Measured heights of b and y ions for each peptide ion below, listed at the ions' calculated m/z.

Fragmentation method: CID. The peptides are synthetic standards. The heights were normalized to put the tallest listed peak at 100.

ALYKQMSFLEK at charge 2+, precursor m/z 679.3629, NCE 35
276.155 11 y2
302.676 7 b5^2
348.192 10 b3
389.239 13 y3
441.723 2 y7^2
476.287 11 b4
485.247 1 b8^2
505.771 32 y8^2
536.308 17 y4
541.789 2 b9^2
587.302 100 y9^2
604.345 20 b5
606.310 2 b10^2
623.340 33 y5
643.844 17 y10^2
735.386 17 b6
754.380 47 y6
822.418 6 b7
882.439 98 y7
969.486 12 b8
1010.534 36 y8
1082.570 16 b9
1173.597 24 y9
1211.613 22 b10

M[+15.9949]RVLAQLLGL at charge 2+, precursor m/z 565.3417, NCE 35
189.123 3 y2
302.207 7 y3
403.212 1 b3
415.292 51 y4
471.284 100 b8^2
491.824 2 y9^2
499.794 52 b9^2
516.296 5 b4
543.350 8 y5
587.333 6 b5
614.387 4 y6
715.392 11 b6
828.476 29 b7
941.560 10 b8
998.582 3 b9

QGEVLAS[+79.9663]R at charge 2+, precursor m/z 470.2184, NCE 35
175.119 4 y1
186.087 2 b2
313.157 2 y5^2
315.130 25 b3
342.117 11 y2
377.678 2 y6^2
406.189 2 y7^2
413.154 100 y3
414.198 7 b4
526.238 28 y4
527.282 9 b5
598.320 2 b6
625.307 7 y5
754.349 2 y6
811.371 2 y7

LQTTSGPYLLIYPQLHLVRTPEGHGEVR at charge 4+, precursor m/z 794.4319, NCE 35
242.150 3 b2
274.187 2 y2
618.826 2 y11^2
654.332 1 y6
663.354 7 y17^3
675.368 1 y12^2
701.048 5 y18^3
738.743 5 y19^3
743.897 3 y13^2
765.767 1 b20^3
776.438 7 y20^3
783.374 2 y7
830.792 1 y21^3
863.143 20 y22^3
864.469 3 y15^2
880.427 1 y8
882.150 35 y23^3
905.825 2 b24^3
911.161 18 y24^3
913.496 24 b16^2
924.833 1 b25^3
944.843 58 y25^3
961.499 5 b9
967.847 5 b26^3
970.038 3 b17^2
978.526 100 y26^3
981.475 1 y9
994.527 17 y17^2
1000.870 1 b27^3
1019.572 1 b18^2
1021.212 2 y27^3
1051.069 12 y18^2
1107.611 10 y19^2
1164.153 1 y20^2

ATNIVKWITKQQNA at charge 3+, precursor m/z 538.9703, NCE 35
173.092 6 b2
204.098 4 y2
287.135 4 b3
314.195 2 b6^2
332.156 1 y3
345.182 10 y6^2
400.219 18 b4
401.725 9 y7^2
407.235 8 b7^2
460.215 6 y4
463.777 23 b8^2
494.764 20 y8^2
499.287 16 b5
514.300 28 b9^2
558.812 9 y9^2
578.348 7 b10^2
588.310 11 y5
608.346 31 y10^2
627.382 4 b6
642.377 11 b11^2
664.888 21 y11^2
689.358 48 y6
706.406 49 b12^2
721.909 100 y12^2
763.428 73 b13^2
772.433 7 y13^2
802.442 3 y7
813.462 16 b7
926.546 7 b8
1027.594 1 b9

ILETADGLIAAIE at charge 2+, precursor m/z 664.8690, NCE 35
227.175 3 b2
261.145 29 y2
332.182 10 y3
356.218 5 b3
403.219 32 y4
457.266 4 b4
516.303 42 y5
528.303 10 b5
629.387 5 y6
643.330 18 b6
686.408 9 y7
700.351 4 b7
801.435 14 y8
813.435 44 b8
872.472 4 y9
926.519 62 b9
973.520 12 y10
997.556 31 b10
1068.594 100 b11
1102.563 1 y11
1181.678 64 b12

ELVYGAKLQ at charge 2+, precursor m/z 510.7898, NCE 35
147.076 1 y1
230.150 2 y4^2
243.134 22 b2
258.661 3 y5^2
260.160 8 y2
340.192 14 y6^2
342.202 30 b3
381.213 6 b7^2
388.255 36 y3
389.727 20 y7^2
437.755 10 b8^2
446.269 15 y8^2
459.293 25 y4
505.266 1 b4
516.314 42 y5
562.287 12 b5
633.324 23 b6
679.377 100 y6
761.419 4 b7
778.446 26 y7
874.503 10 b8
891.530 2 y8

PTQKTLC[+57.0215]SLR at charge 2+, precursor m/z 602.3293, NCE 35
288.203 2 y2
324.679 2 y5^2
327.166 8 b3
375.235 8 y3
439.250 6 y7^2
455.261 14 b4
503.279 14 y8^2
535.266 22 y4
553.803 45 y9^2
556.309 8 b5
648.350 31 y5
669.393 6 b6
749.397 100 y6
829.424 4 b7
877.492 45 y7
1005.551 16 y8
1029.540 6 b9
1106.599 2 y9